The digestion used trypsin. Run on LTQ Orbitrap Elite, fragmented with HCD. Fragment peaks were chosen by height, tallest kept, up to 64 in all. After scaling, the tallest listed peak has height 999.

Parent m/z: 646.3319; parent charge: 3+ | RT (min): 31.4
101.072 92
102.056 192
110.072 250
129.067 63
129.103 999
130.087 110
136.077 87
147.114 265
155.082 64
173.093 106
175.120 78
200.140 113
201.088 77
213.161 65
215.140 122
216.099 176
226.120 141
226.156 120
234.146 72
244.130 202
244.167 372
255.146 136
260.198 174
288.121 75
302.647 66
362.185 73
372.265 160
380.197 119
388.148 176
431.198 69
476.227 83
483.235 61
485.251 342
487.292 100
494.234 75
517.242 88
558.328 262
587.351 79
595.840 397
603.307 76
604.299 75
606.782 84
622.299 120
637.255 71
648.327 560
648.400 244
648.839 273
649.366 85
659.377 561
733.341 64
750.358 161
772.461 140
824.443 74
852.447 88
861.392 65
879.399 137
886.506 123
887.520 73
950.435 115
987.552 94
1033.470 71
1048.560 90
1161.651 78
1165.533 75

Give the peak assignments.
147.114,y1 +K
244.167,y2 +P
372.265,y3 +K
487.292,y4 +D
558.328,y5 +A
659.377,y6 +T
772.461,y7 +I
886.506,y8 +N
987.552,y9 +T
380.197,b3 +ELH
494.234,b4 +N
622.299,b5 +Q
750.358,b6 +Q
879.399,b7 +E
950.435,b8 +A
1165.533,b10 +TN
129.103,y1-H2O
130.087,y1-NH3
226.156,y2-H2O
362.185,b3-H2O
476.227,b4-H2O
302.647,b5-H2O^2
861.392,b7-H2O
431.198,b7-H2O^2
1033.470,b9-H2O
517.242,b9-H2O^2
102.056,a1
215.140,a2
155.082,AT-H2O internal
173.093,AT internal
201.088,EA internal
216.099,TN internal
244.130,DK internal
288.121,TAD internal
101.072,imm Q
110.072,imm H

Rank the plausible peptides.
- ELHNQQEATNITADKPK 0.99

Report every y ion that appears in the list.
y1, y2, y3, y4, y5, y6, y7, y8 and y9.

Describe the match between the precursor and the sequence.
Compared with the calculated m/z (646.3289), the error amounts to +4.6 ppm.

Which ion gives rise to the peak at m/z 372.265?
The peak at m/z 372.265 comes from y3, that is, the last 3 residues (KPK), charge 1+.

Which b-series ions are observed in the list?
b3, b4, b5, b6, b7, b8 and b10.